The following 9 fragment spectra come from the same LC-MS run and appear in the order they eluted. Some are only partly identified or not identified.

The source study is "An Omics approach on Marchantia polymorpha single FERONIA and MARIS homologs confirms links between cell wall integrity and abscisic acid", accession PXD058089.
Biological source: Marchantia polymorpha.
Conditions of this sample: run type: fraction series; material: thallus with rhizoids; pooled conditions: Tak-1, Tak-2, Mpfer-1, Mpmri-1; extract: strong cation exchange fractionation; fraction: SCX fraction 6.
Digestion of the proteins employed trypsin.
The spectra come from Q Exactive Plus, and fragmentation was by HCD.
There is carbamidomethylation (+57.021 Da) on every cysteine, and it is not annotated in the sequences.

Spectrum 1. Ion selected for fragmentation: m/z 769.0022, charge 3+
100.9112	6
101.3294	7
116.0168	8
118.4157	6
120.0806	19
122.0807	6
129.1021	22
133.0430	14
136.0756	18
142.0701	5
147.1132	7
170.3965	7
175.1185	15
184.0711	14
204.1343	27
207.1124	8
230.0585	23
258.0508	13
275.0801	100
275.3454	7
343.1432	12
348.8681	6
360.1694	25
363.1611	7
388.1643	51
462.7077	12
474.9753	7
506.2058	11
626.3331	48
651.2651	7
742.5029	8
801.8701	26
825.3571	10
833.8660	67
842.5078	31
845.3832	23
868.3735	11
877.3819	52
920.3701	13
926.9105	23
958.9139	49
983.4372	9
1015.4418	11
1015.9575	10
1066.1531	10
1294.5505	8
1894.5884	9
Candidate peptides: {"CNIYSPSSTSGIDRDM(ox)ANDGK via the M+1 peak": "90%"}
Theoretical neutral mass: 2302.9794 Da
Cleavages seen: 8 of 20
Source protein: glycerophosphodiester phosphodiesterase (AXG93_537s1030, A0A176WEJ8)
Organism: Marchantia polymorpha
Measured neutral mass: 2303.985 Da (M+1 peak)
Fragment annotation: 129.1021 = y1-18, 133.0430 = a1, 136.0756 = Y immonium, 147.1132 = y1, 204.1343 = y2, 258.0508 = b2-17, 275.0801 = b2, 360.1694 = a3, 388.1643 = b3, 651.2651 = y6, 801.8701 = y16-64^2, 825.3571 = y16-17^2, 833.8660 = y16^2, 845.3832 = y17-64^2, 868.3735 = y17-18^2, 877.3819 = y17^2, 926.9105 = y18-64^2, 958.9139 = y18^2, 1015.4418 = y19^2, 1294.5505 = y12

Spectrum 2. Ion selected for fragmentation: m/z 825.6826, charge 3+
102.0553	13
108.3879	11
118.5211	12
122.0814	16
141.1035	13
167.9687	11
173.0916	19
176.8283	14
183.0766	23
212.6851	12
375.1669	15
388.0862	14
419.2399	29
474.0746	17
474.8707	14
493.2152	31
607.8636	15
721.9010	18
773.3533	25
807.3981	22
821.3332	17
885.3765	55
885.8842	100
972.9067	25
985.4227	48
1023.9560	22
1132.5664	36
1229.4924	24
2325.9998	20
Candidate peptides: {"EANNTSSPGEGTVEDPDGCHPFR via the M+2 peak": "55%", "anything else": "45%"}
Measured neutral mass: 2474.026 Da (M+2 peak)
Fragment annotation: 102.0553 = a1, 173.0916 = a2, 183.0766 = b2-18, 419.2399 = y3, 493.2152 = y8^2, 773.3533 = y6, 885.3765 = y16^2, 885.8842 = y16^2+i, 985.4227 = y8, 1229.4924 = y10

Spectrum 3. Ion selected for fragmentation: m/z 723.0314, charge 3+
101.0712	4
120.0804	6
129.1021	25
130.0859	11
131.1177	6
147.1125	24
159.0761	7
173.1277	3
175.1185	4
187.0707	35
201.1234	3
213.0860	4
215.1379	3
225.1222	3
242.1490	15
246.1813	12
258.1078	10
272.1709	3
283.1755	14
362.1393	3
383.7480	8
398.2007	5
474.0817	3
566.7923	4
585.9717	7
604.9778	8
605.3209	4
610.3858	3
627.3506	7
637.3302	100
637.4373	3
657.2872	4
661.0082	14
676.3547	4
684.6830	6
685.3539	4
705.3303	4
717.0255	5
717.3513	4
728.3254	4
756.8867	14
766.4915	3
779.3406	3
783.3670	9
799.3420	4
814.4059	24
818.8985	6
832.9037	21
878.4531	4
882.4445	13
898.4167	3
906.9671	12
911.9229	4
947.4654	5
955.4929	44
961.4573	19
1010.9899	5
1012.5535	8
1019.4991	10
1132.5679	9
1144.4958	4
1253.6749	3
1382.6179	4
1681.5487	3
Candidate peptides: {"DAAPGKDGSDAAVMDRPPAVVK": "99%"}
Theoretical neutral mass: 2166.0739 Da
Cleavages seen: 14 of 21
Source protein: Uncharacterized protein (AXG93_1130s1460, A0A176VHK2)
Organism: Marchantia polymorpha
Measured neutral mass: 2166.072 Da
Specificity: one end was not made by the enzyme
Fragment annotation: 129.1021 = y1-18, 130.0859 = y1-17, 147.1125 = y1, 159.0761 = a2, 173.1277 = y3^2, 187.0707 = b2, 242.1490 = int. AAV, 246.1813 = y2, 258.1078 = b3, 283.1755 = int. PGK, 383.7480 = y7^2, 398.2007 = int. PGKD, 610.3858 = y6, 627.3506 = y12^2, 637.3302 = y19^3, 661.0082 = y20^3, 676.3547 = y13-17^2, 684.6830 = y21^3, 717.0255 = precursor-18^3, 717.3513 = precursor-17^3, 756.8867 = y15^2, 766.4915 = y7, 779.3406 = b16^2, 814.4059 = y16^2, 878.4531 = y17^2, 906.9671 = y18^2, 911.9229 = b19^2, 955.4929 = y19^2, 961.4573 = b20^2, 1010.9899 = b21^2, 1012.5535 = y9

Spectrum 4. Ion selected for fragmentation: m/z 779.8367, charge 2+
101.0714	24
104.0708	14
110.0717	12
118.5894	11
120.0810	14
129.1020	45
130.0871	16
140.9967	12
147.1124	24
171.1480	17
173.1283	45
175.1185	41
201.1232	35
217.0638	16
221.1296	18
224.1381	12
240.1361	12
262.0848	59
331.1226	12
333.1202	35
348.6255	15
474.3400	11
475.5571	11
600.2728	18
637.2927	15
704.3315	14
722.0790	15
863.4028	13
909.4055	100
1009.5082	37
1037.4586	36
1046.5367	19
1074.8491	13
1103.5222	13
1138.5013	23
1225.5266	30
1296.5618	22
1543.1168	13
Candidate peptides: {"M(ox)NASTGAPPDYFDR via the M+1 peak": "99%"}
Theoretical neutral mass: 1556.6566 Da
Cleavages seen: 7 of 13
Source protein: 4-alpha-glucanotransferase (AXG93_1175s1080, A0A176VMC8)
Organism: Marchantia polymorpha
Measured neutral mass: 1557.659 Da (M+1 peak)
Fragment annotation: 120.0810 = F immonium, 175.1185 = y1, 262.0848 = b2, 333.1202 = b3, 600.2728 = y4, 909.4055 = y7, 1037.4586 = y9, 1138.5013 = y10, 1225.5266 = y11, 1296.5618 = y12

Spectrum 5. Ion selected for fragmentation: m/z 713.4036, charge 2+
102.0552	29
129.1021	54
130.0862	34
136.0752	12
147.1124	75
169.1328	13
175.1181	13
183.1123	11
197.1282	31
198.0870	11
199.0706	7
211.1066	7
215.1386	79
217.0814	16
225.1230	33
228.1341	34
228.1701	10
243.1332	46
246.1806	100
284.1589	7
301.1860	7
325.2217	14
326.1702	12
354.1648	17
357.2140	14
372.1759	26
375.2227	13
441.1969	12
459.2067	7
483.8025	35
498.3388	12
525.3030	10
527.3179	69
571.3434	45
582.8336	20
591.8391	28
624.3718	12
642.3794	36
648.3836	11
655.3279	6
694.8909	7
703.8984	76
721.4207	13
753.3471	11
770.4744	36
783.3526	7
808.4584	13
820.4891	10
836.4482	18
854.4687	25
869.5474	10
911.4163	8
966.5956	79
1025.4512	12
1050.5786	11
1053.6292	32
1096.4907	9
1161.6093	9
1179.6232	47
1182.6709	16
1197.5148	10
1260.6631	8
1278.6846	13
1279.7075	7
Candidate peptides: {"ELESPVKAPVEVK via the M+1 peak": "99%"}
Theoretical neutral mass: 1423.7922 Da
Cleavages seen: 11 of 12
Source protein: Aldehyde dehydrogenase domain-containing protein (AXG93_3825s1230, A0A176W9A7)
Organism: Marchantia polymorpha
Measured neutral mass: 1424.793 Da (M+1 peak)
Fragment annotation: 102.0552 = a1, 129.1021 = y1-18, 130.0862 = y1-17, 147.1124 = y1, 169.1328 = int. PV-28, 197.1282 = int. PV, 199.0706 = int. ES-18, 215.1386 = a2, 217.0814 = int. ES, 225.1230 = b2-18, 228.1701 = y2-18, 243.1332 = b2, 246.1806 = y2, 284.1589 = int. SPV, 325.2217 = int. PVK, 326.1702 = int. PVE, 354.1648 = b3-18, 357.2140 = y3-18, 372.1759 = b3, 375.2227 = y3, 441.1969 = b4-18, 459.2067 = b4, 483.8025 = y9^2, 527.3179 = y10^2, 571.3434 = y5, 582.8336 = y11-18^2, 591.8391 = y11^2, 624.3718 = y6-18, 642.3794 = y6, 648.3836 = y12^2, 655.3279 = b6, 703.8984 = precursor-18^2, 770.4744 = y7, 836.4482 = b8-18, 869.5474 = y8, 966.5956 = y9, 1050.5786 = b10, 1053.6292 = y10, 1161.6093 = b11-18, 1179.6232 = b11, 1182.6709 = y11, 1278.6846 = b12

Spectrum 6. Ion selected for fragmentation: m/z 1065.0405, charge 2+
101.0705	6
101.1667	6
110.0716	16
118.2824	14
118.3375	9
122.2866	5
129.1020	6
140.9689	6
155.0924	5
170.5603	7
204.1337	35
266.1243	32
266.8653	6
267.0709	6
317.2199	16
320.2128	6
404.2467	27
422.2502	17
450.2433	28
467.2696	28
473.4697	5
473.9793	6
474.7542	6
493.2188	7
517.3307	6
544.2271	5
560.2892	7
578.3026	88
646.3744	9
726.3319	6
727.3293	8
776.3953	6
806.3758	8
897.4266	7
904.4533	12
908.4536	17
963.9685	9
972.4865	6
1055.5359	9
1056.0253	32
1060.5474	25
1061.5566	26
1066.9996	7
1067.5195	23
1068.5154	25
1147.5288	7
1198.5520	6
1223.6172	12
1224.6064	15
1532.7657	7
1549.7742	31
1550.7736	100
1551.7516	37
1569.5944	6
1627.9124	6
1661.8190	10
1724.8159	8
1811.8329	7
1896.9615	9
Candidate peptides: {"LAQHQPTQYPTSEELSIGK via the M+2 peak": "95%"}
Theoretical neutral mass: 2126.0644 Da
Cleavages seen: 10 of 18
Source protein: GTP-binding protein SAR1A (AXG93_3932s1170, A0A176VJ02)
Organism: Marchantia polymorpha
Measured neutral mass: 2128.066 Da (M+2 peak)
Fragment annotation: 101.0705 = Q immonium, 110.0716 = H immonium, 129.1020 = y1-18, 204.1337 = y2, 266.1243 = int. QH, 317.2199 = y3, 404.2467 = y4, 422.2502 = a4, 450.2433 = b4, 517.3307 = y5, 560.2892 = b5-18, 578.3026 = b5, 646.3744 = y6, 776.3953 = b7, 897.4266 = b16-17^2, 904.4533 = b8, 1055.5359 = precursor-17^2, 1060.5474 = y10, 1061.5566 = y10+i, 1067.5195 = b9, 1068.5154 = b9+i, 1223.6172 = y11, 1532.7657 = y14-17, 1549.7742 = y14, 1550.7736 = y14+i

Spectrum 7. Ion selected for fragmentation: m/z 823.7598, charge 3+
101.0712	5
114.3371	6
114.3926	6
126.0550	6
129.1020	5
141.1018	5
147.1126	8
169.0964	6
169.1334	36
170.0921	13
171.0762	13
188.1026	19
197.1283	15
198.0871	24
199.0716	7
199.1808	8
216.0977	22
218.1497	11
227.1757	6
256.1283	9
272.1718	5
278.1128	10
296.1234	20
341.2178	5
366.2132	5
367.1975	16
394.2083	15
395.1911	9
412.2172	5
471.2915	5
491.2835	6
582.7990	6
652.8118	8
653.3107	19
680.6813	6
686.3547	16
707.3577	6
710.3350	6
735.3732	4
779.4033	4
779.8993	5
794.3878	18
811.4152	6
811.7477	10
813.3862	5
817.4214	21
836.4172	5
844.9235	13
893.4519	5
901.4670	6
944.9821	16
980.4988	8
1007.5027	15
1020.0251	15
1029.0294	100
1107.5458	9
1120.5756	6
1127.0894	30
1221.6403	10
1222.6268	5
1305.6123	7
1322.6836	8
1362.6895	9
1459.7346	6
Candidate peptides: {"QSPVPASIGATHTTLNVSSESSVAK via the M+1 peak": "99%"}
Theoretical neutral mass: 2467.2554 Da
Cleavages seen: 17 of 24
Measured neutral mass: 2468.258 Da (M+1 peak)
Fragment annotation: 101.0712 = a1, 129.1020 = y1-18, 141.1018 = int. PA-28, 147.1126 = y1, 169.0964 = int. PA, 169.1334 = int. PV-28, 188.1026 = a2, 197.1283 = int. PV, 198.0871 = b2-18, 199.0716 = b2-17, 216.0977 = b2, 218.1497 = y2, 256.1283 = int. PAS, 296.1234 = b3-17, 394.2083 = b4-18, 395.1911 = b4-17, 412.2172 = b4, 491.2835 = y5, 707.3577 = y7, 779.4033 = b16-18^2, 779.8993 = b16-17^2, 794.3878 = y8, 817.4214 = precursor-18^3, 836.4172 = y17-17^2, 844.9235 = y17^2, 893.4519 = y9, 901.4670 = y18^2, 944.9821 = y19^2, 980.4988 = y20^2, 1007.5027 = y10, 1020.0251 = y21-18^2, 1029.0294 = y21^2, 1120.5756 = y11, 1127.0894 = y23^2, 1221.6403 = y12, 1322.6836 = y13, 1459.7346 = y14

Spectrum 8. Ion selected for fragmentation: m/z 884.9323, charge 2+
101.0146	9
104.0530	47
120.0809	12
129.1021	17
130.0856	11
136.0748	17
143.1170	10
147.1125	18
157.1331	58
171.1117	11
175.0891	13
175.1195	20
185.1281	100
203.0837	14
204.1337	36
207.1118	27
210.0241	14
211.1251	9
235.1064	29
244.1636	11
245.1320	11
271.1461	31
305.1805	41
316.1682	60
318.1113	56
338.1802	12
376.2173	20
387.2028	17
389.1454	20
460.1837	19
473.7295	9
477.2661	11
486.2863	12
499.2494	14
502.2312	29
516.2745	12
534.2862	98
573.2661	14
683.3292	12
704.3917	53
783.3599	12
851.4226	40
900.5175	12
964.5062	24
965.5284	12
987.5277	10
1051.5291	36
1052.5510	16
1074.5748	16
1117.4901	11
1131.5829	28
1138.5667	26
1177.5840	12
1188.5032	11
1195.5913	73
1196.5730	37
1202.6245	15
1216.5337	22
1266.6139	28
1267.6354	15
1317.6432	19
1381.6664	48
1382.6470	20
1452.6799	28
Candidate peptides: {"AIMADAGSSLM(ox)GIGTATGK via the M+1 peak": "99%"}
Theoretical neutral mass: 1766.8543 Da
Cleavages seen: 16 of 18
Measured neutral mass: 1767.850 Da (M+1 peak)
Fragment annotation: 104.0530 = M immonium, 129.1021 = y1-18, 130.0856 = y1-17, 143.1170 = int. GI-28, 147.1125 = y1, 157.1331 = a2, 171.1117 = int. GI, 175.0891 = int. MA-28, 185.1281 = b2, 203.0837 = int. MA, 204.1337 = y2, 245.1320 = int. IM, 305.1805 = y3, 316.1682 = b3, 318.1113 = int. MAD, 376.2173 = y4, 387.2028 = b4, 389.1454 = int. MADA, 477.2661 = y5, 502.2312 = b5, 516.2745 = y6-18, 534.2862 = y6, 573.2661 = b6, 704.3917 = y8, 783.3599 = y17-18^2, 851.4226 = y9, 964.5062 = y10, 1051.5291 = y11, 1074.5748 = y12-64, 1138.5667 = y12, 1177.5840 = y13-18, 1195.5913 = y13, 1202.6245 = y14-64, 1266.6139 = y14, 1381.6664 = y15, 1452.6799 = y16

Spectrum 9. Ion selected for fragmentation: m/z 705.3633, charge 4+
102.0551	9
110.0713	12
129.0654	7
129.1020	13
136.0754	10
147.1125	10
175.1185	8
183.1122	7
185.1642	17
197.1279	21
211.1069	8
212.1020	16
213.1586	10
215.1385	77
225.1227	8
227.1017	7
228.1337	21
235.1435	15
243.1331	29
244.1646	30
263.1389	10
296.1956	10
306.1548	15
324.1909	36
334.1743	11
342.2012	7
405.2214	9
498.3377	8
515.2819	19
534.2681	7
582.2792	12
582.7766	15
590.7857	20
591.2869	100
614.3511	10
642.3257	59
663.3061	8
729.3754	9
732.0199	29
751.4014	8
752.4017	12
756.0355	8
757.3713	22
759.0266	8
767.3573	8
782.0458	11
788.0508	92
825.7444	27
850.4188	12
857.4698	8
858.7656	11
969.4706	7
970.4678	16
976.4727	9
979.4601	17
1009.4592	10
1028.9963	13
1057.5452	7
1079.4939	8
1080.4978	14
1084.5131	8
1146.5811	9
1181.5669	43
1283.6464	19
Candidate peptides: {"EIVLPAHVEESVTEPEAEKDVPSSPK via the M+2 peak": "99%"}
Theoretical neutral mass: 2815.4127 Da
Cleavages seen: 16 of 25
Measured neutral mass: 2817.424 Da (M+2 peak)
Fragment annotation: 102.0551 = a1, 110.0713 = H immonium, 129.1020 = y1-18, 147.1125 = y1, 185.1642 = int. IV-28, 197.1279 = int. VP, 213.1586 = int. IV, 215.1385 = a2, 225.1227 = b2-18, 227.1017 = int. EP, 243.1331 = b2, 244.1646 = y2, 306.1548 = int. PAH, 324.1909 = b3-18, 342.2012 = b3, 405.2214 = int. PAHV, 515.2819 = y5, 534.2681 = int. PAHVE, 614.3511 = y6, 642.3257 = y12^2, 663.3061 = int. PAHVEE, 729.3754 = y7, 732.0199 = y20^3, 757.3713 = y14^2, 788.0508 = y22^3, 825.7444 = y23^3, 850.4188 = y16^2, 857.4698 = y8, 858.7656 = y24^3, 979.4601 = y18^2, 1028.9963 = y19^2, 1057.5452 = y10, 1181.5669 = y22^2, 1283.6464 = y12